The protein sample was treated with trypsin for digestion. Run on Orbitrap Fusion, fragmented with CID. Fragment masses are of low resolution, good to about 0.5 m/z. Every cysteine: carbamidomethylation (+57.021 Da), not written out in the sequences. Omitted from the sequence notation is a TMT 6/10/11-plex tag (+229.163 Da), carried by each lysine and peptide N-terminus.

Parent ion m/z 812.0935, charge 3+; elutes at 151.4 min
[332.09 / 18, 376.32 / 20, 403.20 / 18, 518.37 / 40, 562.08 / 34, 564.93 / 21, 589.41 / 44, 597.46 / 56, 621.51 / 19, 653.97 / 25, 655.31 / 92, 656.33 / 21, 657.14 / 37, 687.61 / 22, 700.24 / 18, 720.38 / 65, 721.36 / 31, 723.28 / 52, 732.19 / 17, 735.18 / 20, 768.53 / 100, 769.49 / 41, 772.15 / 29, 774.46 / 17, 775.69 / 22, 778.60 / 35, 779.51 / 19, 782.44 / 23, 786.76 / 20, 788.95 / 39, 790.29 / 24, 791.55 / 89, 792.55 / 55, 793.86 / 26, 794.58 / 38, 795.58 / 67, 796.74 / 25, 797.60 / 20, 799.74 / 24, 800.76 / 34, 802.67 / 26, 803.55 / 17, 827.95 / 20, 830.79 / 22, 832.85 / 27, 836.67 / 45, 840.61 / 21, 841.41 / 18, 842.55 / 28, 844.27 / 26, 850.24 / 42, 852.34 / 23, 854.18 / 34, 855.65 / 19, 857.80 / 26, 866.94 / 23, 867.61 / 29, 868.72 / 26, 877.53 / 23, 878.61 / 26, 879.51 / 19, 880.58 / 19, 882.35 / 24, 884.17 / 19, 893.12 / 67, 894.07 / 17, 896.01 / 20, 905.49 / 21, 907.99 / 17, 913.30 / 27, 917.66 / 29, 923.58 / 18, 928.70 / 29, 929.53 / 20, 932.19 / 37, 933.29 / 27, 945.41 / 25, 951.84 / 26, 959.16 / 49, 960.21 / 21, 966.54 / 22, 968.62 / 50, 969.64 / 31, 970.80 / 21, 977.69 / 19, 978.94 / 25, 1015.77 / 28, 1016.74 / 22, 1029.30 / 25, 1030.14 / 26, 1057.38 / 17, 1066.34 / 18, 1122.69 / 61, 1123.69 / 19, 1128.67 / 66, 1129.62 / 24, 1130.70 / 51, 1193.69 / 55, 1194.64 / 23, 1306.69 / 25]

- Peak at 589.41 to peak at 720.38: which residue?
  The residue mass of methionine (M) is 131.04, which matches the gap of 130.97.

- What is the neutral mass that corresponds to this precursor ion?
  The expression (m/z − 1.00728) × 3 evaluates to 2433.259 Da.

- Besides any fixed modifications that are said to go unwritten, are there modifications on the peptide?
  No, none to report.

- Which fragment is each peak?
  518.37 -> y4+, 655.31 -> y5+, 768.53 -> y6+, 867.61 -> y7+, 968.62 -> y8+, 1128.67 -> y9+, 564.93 -> y9++, 621.51 -> y10++, 657.14 -> y11++, 923.58 -> y16++, 589.41 -> b3+, 720.38 -> b4+, 791.55 -> b5+, 878.61 -> b6+, 1122.69 -> b8+, 1193.69 -> b9+, 597.46 -> b9++, 1306.69 -> b10+, 653.97 -> b10++, 959.16 -> b15++, 1015.77 -> b16++, 1066.34 -> b17++, 1130.70 -> b18++, 656.33 -> y5+ iso1, 721.36 -> b4+ iso1, 769.49 -> y6+ iso1, 792.55 -> b5+ iso1, 969.64 -> y8+ iso1, 1123.69 -> b8+ iso1, 1129.62 -> y9+ iso1, 1194.64 -> b9+ iso1

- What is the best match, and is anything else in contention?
  FLVMASEDALCTVLHLTER (prob. 99%)

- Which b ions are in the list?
  b3, b4, b5, b6, b8, b9, b10, b15, b16, b17 and b18.

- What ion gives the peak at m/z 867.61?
  Assignment for m/z 867.61: y7+, i.e. the last 7 residues (VLHLTER), charge 1+.

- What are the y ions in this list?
  y4, y5, y6, y7, y8, y9, y10, y11 and y16.